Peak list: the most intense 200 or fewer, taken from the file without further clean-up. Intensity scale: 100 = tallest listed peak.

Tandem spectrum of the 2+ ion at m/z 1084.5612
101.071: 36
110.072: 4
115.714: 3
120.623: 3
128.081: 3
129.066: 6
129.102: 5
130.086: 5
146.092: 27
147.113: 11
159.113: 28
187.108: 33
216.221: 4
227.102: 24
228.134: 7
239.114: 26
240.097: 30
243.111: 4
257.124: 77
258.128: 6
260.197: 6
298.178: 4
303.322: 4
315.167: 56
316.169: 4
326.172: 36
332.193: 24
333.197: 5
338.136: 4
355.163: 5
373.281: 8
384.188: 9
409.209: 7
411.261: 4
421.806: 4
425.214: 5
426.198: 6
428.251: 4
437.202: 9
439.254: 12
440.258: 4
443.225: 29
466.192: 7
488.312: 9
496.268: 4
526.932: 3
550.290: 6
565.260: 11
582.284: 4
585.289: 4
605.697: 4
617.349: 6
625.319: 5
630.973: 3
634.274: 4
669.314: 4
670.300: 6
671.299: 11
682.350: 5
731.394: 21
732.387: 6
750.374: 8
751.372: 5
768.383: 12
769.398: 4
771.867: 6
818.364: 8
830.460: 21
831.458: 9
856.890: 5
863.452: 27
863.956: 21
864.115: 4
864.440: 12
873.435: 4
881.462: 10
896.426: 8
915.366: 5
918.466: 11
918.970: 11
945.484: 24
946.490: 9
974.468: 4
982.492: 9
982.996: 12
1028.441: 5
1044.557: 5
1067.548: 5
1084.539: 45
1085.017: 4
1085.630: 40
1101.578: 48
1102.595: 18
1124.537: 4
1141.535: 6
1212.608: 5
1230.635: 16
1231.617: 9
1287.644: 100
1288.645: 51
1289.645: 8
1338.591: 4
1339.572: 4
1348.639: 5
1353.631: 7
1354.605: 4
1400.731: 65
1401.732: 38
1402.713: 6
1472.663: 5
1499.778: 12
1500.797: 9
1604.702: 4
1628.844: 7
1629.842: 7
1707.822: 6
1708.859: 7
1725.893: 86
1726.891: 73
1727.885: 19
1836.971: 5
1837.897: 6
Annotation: Imm-Q 101.071, y1-H2O 129.102, y1-NH3 130.086, y1 147.113, a2 159.113, b2 187.108, int(PE) 227.102, int(VQ) 228.134, int(QQ) 257.124, int(QQ) M+1 258.128, y2 260.197, b3 315.167, b3 M+1 316.169, int(PEV) 326.172, int(QPE) 355.163, y3 373.281, b4-H2O 425.214, b4-NH3 426.198, int(PEVL) 439.254, int(PEVL) M+1 440.258, b4 443.225, y4 488.312, y5 617.349, int(PEVLGE) 625.319, b6 669.314, y6 731.394, b7-H2O 750.374, b7-H2O M+1 751.372, b7 768.383, y7 830.460, y7 M+1 831.458, y16 2+ 863.452, y16 2+ M+1 863.956, b8-NH3 864.440, b8 881.462, y17-H2O 2+ 918.466, y17-H2O 2+ M+1 918.970, y8 945.484, y8 M+1 946.490, y18-H2O 2+ 982.492, y18-H2O 2+ M+1 982.996, y9 1044.557, b10 1067.548, y10 1101.578, y11-H2O 1212.608, y11 1230.635, y12 1287.644, y12 M+1 1288.645, y12 M+2 1289.645, y13 1400.731, y13 M+1 1401.732, y14 1499.778, y15 1628.844, y15 M+1 1629.842, y16-NH3 1708.859, y16 1725.893, y16 M+1 1726.891, y16 M+2 1727.885
Ranked matches:
1. SVQQPEVLGEGVDVNEDLIK [very strong, 99%]
Mods: none
Chemical formula: C93H154N24O35
Precursor mass error: +3.2 ppm
Bonds covered: 18 of 19
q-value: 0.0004
Peptide ends: one end was not made by the enzyme

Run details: Proteolysis: trypsin. Fragmentation was carried out by HCD.